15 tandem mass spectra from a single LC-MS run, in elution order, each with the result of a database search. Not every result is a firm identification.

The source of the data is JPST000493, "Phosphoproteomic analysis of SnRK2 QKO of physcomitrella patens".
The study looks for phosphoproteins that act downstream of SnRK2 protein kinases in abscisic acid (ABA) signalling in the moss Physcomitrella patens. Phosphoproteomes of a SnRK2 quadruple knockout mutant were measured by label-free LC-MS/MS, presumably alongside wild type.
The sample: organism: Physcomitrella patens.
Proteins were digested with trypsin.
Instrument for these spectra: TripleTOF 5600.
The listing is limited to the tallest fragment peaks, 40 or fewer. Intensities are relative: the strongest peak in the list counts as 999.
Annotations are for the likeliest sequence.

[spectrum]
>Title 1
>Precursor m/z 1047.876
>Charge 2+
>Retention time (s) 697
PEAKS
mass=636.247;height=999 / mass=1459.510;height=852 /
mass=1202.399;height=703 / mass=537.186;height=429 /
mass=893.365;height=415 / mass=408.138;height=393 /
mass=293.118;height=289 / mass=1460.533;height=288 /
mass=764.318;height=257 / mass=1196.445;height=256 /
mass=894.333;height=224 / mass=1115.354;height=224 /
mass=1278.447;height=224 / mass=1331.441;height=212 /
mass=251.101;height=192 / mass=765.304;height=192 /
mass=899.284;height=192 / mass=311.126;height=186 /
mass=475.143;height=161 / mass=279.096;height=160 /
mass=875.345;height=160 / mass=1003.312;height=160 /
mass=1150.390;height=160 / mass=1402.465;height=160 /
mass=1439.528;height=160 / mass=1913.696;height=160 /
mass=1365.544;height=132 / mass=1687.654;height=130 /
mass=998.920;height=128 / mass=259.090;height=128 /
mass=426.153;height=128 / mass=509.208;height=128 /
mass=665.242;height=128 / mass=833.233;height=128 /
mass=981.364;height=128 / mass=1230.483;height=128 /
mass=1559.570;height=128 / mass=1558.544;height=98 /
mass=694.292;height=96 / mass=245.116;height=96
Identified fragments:
311.126 → y2
426.153 → y3
899.284 → y8
1115.354 → y10
1202.399 → y11
1331.441 → y12
1402.465 → y13
1459.510 → y14
1558.544 → y15
279.096 → b2
408.138 → b3
537.186 → b4
636.247 → b5
764.318 → b7
893.365 → b8
1196.445 → b11
1439.528 → b14
1913.696 → b18
293.118 → y2-H2O
875.345 → b8-H2O
251.101 → a2
259.090 → internal EE
Matches:
1. DYEEVGAESTDGGQ(+0.98)DDDEY [90%]
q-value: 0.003

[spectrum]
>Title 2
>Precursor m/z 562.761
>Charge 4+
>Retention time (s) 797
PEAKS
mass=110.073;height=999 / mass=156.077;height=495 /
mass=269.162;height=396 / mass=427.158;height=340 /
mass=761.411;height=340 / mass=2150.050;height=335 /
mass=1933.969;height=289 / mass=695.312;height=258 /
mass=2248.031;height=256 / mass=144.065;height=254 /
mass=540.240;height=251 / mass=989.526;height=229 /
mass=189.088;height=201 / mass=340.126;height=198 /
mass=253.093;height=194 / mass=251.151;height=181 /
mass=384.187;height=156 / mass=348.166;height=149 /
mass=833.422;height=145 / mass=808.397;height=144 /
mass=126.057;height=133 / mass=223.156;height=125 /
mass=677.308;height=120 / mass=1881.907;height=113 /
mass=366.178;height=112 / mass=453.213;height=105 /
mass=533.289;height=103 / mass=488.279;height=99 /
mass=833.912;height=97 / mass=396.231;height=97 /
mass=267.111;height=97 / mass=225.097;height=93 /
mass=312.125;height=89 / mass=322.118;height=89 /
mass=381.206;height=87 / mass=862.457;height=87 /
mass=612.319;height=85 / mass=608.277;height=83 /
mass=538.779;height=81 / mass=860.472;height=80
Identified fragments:
156.077 → y1
269.162 → y2
384.187 → y3
608.277 → y5
695.312 → y6
808.397 → y7
251.151 → y2-H2O
366.178 → y3-H2O
677.308 → y6-H2O
1933.969 → y17-H3PO4
862.457 → b8-H3PO4
538.779 → b10-H3PO4²⁺
1881.907 → b17-H3PO4
189.088 → a2
225.097 → internal SH
253.093 → internal HD
267.111 → internal EH
340.126 → internal SHD
427.158 → internal SSHD
110.073 → immonium H
Matches:
1. DTGS(+79.97)IRHIDVEHLSSHDIH [50%]
2. DT(+79.97)GSIRHIDVEHLSSHDIH [45%]

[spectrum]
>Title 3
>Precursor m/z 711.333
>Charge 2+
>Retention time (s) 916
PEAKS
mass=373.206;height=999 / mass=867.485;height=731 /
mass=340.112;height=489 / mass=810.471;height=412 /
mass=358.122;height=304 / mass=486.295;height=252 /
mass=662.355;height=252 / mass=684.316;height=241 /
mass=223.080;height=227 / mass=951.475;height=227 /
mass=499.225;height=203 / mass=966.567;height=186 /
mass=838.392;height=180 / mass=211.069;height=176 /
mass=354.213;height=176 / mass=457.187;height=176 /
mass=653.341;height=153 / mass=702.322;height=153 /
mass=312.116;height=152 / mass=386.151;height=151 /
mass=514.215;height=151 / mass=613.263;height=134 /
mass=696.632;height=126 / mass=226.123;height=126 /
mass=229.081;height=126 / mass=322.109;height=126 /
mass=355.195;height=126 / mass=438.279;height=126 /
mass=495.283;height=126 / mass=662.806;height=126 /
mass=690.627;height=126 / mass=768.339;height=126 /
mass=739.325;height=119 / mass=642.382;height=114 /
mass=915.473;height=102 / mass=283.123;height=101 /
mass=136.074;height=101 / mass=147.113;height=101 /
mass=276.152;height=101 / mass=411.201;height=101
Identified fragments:
147.113 → y1
276.152 → y2
373.206 → y3
486.295 → y4
642.382 → y6
810.471 → y8
867.485 → y9
966.567 → y10
355.195 → y3-H2O
702.322 → prec-NH3²⁺
Matches:
1. AS(+79.97)SEVGPAGVIPEK isolated at M+1 [55%]
2. ASS(+79.97)EVGPAGVIPEK isolated at M+1 [35%]

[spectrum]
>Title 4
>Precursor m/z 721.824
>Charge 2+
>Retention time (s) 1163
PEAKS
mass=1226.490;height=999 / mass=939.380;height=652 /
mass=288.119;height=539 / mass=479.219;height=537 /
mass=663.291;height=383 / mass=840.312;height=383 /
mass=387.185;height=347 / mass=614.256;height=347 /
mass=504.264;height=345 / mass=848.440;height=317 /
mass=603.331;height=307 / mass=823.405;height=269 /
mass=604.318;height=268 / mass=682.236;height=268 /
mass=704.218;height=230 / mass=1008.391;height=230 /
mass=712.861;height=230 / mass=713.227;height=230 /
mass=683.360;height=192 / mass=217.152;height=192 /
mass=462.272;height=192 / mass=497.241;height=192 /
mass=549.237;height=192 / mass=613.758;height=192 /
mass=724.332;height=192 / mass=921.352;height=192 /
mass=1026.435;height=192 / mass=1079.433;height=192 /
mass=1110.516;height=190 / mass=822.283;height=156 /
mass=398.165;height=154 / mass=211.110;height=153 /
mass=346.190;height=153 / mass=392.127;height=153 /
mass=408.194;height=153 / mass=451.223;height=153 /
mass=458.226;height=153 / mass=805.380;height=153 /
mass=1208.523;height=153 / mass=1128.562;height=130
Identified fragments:
217.152 → y2
504.264 → y5
603.331 → y6
848.440 → y9
682.236 → b7
840.312 → b9
939.380 → b10
1226.490 → b13
497.241 → b6-H3PO4
1008.391 → b11-H2O
1079.433 → b12-H2O
288.119 → internal SAE
387.185 → internal VSAE
Matches:
1. ASS(+79.97)PTASSAVSAEVV [50%]
2. AS(+79.97)SPTASSAVSAEVV [15%]
3. ASSPT(+79.97)ASSAVSAEVV [10%]

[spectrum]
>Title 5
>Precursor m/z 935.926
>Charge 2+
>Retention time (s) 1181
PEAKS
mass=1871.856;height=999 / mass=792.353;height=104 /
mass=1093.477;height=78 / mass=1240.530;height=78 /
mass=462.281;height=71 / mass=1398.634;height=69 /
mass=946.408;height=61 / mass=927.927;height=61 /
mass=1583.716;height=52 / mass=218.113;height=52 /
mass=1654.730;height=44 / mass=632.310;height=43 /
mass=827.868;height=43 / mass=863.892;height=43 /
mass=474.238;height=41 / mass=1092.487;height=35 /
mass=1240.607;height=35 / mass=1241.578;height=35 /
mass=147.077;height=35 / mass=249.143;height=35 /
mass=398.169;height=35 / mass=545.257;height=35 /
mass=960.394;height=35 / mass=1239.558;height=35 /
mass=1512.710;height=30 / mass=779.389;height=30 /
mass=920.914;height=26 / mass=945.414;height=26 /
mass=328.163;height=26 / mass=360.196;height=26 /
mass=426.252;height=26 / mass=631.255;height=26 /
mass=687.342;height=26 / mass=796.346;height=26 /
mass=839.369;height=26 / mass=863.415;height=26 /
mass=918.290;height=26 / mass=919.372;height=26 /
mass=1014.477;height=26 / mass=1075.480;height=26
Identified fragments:
147.077 → y1
218.113 → y2
474.238 → y5
545.257 → y6
632.310 → y7
687.342 → b7
945.414 → b9
1092.487 → b10
1239.558 → b11
Matches:
1. AVSGEKDEEFFSANAAAQ [90%]
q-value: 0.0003

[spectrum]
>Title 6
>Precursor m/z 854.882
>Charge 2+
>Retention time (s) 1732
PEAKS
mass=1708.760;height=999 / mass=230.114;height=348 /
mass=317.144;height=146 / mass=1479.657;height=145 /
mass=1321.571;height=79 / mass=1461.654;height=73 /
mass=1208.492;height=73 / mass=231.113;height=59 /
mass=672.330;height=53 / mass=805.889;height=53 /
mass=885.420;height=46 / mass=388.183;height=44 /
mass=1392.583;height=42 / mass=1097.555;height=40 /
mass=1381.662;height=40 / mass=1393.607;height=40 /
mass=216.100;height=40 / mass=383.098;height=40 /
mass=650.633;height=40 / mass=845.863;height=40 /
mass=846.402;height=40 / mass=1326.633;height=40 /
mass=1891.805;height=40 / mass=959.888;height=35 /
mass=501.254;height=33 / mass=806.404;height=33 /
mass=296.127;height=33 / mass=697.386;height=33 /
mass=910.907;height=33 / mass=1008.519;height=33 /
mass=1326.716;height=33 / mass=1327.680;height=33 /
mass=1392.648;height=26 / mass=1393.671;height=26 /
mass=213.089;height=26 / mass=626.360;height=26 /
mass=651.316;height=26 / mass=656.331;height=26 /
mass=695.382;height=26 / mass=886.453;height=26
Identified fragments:
230.114 → y2
317.144 → y3
388.183 → y4
216.100 → b2
383.098 → b3
1208.492 → b10
1321.571 → b11
1479.657 → b13
213.089 → y2-NH3
1381.662 → b13-H3PO4
1461.654 → b13-H2O
805.889 → prec-H3PO4²⁺
845.863 → prec-H2O²⁺
1708.760 → prec
Matches:
1. SQS(+79.97)PESKPTWLASPN [80%]

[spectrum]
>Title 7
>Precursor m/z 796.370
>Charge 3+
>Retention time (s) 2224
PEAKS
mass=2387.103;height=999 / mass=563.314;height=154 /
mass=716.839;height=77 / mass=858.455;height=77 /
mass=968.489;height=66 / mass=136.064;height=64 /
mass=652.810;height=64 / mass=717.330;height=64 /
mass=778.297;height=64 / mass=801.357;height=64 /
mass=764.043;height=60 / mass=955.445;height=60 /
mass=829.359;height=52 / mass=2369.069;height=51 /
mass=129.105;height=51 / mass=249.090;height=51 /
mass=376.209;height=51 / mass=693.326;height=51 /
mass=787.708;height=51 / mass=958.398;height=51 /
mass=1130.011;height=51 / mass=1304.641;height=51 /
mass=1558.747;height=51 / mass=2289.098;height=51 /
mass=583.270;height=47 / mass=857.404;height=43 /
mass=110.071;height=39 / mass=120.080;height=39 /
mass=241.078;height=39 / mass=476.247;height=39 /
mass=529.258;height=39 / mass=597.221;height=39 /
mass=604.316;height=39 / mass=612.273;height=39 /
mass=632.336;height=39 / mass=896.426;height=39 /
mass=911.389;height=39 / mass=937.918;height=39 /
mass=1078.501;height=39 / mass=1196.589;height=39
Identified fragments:
563.314 → y5
955.445 → y8
1196.589 → y10
1558.747 → y13
1130.011 → y18²⁺
829.359 → b6
1304.641 → b10
652.810 → b10²⁺
716.839 → b11²⁺
632.336 → y6-H3PO4
2387.103 → prec
110.071 → immonium H
120.080 → immonium F
Matches:
1. KFDWDHPQHLQPQS(+79.97)PTAFK [90%]
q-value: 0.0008

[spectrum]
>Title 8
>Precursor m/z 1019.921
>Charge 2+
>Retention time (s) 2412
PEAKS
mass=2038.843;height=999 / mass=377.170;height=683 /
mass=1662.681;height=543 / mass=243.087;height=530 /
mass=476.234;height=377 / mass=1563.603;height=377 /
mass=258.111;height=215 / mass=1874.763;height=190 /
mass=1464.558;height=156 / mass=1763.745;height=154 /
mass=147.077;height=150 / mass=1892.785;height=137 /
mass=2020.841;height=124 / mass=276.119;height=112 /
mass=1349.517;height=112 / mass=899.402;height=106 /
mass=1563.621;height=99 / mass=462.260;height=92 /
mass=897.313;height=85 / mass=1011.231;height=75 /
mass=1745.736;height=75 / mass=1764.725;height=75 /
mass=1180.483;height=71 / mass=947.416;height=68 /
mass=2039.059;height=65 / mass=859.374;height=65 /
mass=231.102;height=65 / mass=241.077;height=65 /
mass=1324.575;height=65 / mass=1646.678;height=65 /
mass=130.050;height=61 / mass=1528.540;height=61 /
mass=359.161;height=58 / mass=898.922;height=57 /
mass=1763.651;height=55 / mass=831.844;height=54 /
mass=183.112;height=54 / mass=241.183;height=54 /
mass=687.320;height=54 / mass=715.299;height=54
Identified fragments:
147.077 → y1
276.119 → y2
377.170 → y3
476.234 → y4
1180.483 → y10
715.299 → b6
859.374 → b8
1349.517 → b12
1464.558 → b13
1563.603 → b14
1662.681 → b15
1763.745 → b16
1892.785 → b17
130.050 → y1-NH3
258.111 → y2-H2O
359.161 → y3-H2O
1745.736 → b16-H2O
1874.763 → b17-H2O
687.320 → a6
2038.843 → prec
Matches:
1. VFSSM(+15.99)FGSSC(+57.02)NEDVVTEQ [90%]
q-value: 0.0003

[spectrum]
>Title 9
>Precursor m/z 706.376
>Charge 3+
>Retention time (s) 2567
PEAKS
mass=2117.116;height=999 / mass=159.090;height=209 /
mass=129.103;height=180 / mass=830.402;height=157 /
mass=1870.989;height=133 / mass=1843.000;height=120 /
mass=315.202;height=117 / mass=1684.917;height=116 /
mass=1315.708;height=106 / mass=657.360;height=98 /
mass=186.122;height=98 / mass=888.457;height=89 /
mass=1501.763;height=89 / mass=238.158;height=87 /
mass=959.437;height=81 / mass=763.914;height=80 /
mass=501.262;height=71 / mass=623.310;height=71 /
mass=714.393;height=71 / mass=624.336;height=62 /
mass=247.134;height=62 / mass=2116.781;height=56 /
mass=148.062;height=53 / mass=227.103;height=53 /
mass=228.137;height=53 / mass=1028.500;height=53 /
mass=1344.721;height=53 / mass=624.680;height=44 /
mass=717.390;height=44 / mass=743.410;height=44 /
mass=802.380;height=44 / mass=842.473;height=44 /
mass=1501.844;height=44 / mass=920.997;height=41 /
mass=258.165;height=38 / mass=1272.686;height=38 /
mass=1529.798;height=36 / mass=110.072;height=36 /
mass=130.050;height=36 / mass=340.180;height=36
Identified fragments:
148.062 → y1
888.457 → y15²⁺
714.393 → b12²⁺
763.914 → b13²⁺
1684.917 → b15
1870.989 → b16
130.050 → y1-H2O
186.122 → a2
1843.000 → a16
2117.116 → prec
110.072 → immonium H
159.090 → immonium W
Matches:
1. NVKPELLENRPHVSAWVE [90%]
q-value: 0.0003

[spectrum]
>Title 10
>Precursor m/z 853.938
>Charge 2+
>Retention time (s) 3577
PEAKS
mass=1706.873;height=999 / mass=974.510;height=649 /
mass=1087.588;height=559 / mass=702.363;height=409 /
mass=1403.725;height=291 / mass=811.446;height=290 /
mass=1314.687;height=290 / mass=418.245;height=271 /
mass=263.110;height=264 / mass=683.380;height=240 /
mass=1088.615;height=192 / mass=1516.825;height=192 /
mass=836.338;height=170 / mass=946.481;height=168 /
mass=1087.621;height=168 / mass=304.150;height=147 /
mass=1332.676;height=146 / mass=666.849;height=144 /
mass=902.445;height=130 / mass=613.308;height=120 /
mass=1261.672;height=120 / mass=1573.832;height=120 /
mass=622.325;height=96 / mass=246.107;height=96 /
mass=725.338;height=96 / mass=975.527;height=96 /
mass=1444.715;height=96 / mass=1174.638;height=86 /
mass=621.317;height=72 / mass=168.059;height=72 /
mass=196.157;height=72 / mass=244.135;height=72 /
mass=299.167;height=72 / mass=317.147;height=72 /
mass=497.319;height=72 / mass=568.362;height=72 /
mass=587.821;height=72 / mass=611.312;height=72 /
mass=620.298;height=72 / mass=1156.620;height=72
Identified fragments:
304.150 → y3
620.298 → y7
497.319 → b4
568.362 → b5
683.380 → b6
811.446 → b7
974.510 → b8
1087.588 → b9
1174.638 → b10
587.821 → b10²⁺
1261.672 → b11
1332.676 → b12
666.849 → b12²⁺
1403.725 → b13
702.363 → b13²⁺
1516.825 → b14
1573.832 → b15
1156.620 → b10-H2O
622.325 → b11-H2O²⁺
1314.687 → b12-H2O
1706.873 → prec
246.107 → internal SSA
317.147 → internal SSAA
Matches:
1. RVQLADQYLSSAALGD [99%]
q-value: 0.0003

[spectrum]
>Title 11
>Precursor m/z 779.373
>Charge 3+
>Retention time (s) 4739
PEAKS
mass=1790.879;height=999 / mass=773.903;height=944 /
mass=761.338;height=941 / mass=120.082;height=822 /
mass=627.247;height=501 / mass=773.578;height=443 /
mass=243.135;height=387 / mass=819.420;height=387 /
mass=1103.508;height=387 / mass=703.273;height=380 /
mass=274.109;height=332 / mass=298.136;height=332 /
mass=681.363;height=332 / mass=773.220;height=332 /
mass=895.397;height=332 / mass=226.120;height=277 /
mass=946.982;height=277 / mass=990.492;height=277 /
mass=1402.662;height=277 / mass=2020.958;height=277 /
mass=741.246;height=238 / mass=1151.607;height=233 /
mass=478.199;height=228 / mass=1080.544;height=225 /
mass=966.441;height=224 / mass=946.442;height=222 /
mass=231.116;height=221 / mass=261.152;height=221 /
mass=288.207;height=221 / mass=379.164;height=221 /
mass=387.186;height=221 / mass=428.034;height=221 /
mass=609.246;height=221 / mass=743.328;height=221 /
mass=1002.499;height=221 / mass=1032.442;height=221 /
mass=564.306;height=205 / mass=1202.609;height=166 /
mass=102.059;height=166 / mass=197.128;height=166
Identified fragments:
288.207 → y2
564.306 → y4
966.441 → y8
1103.508 → y9
1790.879 → y15
2020.958 → y17
298.136 → b3-H2O
120.082 → immonium F
Matches:
1. DSLETPQYTVVHAESDFEIR [75%]

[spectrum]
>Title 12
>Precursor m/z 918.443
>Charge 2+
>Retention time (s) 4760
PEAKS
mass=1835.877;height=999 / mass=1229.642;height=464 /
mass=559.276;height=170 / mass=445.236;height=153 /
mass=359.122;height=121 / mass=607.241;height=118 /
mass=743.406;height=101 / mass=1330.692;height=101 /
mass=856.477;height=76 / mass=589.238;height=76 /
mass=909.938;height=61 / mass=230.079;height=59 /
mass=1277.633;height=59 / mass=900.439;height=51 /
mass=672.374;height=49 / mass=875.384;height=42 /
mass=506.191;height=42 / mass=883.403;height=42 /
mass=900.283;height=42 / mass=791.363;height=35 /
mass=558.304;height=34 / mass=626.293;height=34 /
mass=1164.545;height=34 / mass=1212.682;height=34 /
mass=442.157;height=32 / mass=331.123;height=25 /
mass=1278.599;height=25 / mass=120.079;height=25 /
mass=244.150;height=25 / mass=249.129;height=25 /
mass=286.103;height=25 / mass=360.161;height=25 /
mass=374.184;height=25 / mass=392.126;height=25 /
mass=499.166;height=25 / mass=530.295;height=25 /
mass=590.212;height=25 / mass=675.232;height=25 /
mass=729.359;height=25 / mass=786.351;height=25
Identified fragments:
445.236 → y4
559.276 → y5
672.374 → y6
743.406 → y7
856.477 → y8
1229.642 → y11
1330.692 → y12
230.079 → b2
359.122 → b3
506.191 → b4
607.241 → b5
590.212 → b5-NH3
331.123 → a3
909.938 → prec-NH3²⁺
1835.877 → prec
120.079 → immonium F
Matches:
1. NDQ(+0.98)FTPEFIAINPNSK [95%]
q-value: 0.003

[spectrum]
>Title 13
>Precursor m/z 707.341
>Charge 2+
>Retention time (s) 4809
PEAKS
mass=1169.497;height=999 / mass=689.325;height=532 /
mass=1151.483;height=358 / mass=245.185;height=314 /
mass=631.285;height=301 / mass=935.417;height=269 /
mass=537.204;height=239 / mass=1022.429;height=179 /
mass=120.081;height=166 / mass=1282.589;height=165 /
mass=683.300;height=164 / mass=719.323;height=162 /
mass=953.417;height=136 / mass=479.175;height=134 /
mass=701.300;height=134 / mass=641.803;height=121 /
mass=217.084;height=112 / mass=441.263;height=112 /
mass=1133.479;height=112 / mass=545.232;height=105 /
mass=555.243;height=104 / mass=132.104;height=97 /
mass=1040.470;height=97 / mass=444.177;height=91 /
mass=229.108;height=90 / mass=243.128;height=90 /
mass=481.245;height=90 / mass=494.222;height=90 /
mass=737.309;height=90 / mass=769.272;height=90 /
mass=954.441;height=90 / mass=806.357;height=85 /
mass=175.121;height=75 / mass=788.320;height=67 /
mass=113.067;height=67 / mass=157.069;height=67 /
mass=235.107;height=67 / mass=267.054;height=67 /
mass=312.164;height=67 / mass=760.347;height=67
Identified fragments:
132.104 → y1
245.185 → y2
719.323 → b8
806.357 → b9
953.417 → b10
1040.470 → b11
1169.497 → b12
1282.589 → b13
701.300 → b8-H2O
935.417 → b10-H2O
1022.429 → b11-H2O
1151.483 → b12-H2O
217.084 → internal ES
235.107 → internal SF
120.081 → immonium F
Matches:
1. LGTESSGSSFSEIL [90%]
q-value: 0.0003

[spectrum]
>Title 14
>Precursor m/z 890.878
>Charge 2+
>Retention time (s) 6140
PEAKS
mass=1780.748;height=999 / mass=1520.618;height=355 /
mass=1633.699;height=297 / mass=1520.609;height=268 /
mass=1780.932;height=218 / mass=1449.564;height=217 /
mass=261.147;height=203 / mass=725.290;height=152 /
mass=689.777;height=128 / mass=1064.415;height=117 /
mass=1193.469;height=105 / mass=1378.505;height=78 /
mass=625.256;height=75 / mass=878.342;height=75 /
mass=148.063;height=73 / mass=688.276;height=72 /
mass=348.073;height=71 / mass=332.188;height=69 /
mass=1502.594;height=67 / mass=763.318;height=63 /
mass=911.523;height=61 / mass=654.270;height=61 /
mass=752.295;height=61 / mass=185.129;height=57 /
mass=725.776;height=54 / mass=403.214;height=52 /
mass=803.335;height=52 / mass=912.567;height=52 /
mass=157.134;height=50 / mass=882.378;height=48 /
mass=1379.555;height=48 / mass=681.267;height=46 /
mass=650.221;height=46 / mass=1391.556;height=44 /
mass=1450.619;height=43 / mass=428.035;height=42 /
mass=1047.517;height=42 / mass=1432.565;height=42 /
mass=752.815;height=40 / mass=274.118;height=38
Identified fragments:
148.063 → y1
261.147 → y2
332.188 → y3
403.214 → y4
650.221 → b3
763.318 → b4
878.342 → b5
1064.415 → b6
1193.469 → b7
1449.564 → b10
1520.618 → b11
1633.699 → b12
1432.565 → b10-NH3
1502.594 → b11-H2O
882.378 → prec-NH3²⁺
1780.748 → prec
Matches:
1. C(+305.07)LQLDWENAAALE [85%]
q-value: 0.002

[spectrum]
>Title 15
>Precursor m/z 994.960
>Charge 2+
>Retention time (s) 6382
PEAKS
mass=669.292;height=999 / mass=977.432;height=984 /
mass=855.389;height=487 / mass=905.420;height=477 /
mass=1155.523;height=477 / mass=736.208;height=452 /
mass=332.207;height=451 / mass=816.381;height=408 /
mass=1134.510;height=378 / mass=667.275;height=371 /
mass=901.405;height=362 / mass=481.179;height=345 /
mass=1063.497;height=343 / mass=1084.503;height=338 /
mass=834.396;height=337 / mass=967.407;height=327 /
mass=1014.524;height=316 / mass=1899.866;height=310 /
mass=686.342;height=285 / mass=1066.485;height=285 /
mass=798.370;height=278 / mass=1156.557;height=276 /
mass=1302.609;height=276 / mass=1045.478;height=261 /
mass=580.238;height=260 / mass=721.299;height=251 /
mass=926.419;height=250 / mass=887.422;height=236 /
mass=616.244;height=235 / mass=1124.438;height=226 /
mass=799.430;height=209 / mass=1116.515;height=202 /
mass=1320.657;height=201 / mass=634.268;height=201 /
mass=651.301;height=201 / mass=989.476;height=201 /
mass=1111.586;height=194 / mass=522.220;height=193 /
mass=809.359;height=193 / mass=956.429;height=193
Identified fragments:
522.220 → y5
669.292 → y6
855.389 → y8
926.419 → y9
1084.503 → y11
1155.523 → y12
634.268 → b7
721.299 → b8
834.396 → b9
905.420 → b10
1063.497 → b12
1134.510 → b13
1899.866 → b20
1066.485 → y11-H2O
816.381 → b9-H2O
887.422 → b10-H2O
1045.478 → b12-H2O
1116.515 → b13-H2O
1302.609 → b15-H2O
Matches:
1. SATESSASIASAASVFM(+15.99)ADVA [90%]
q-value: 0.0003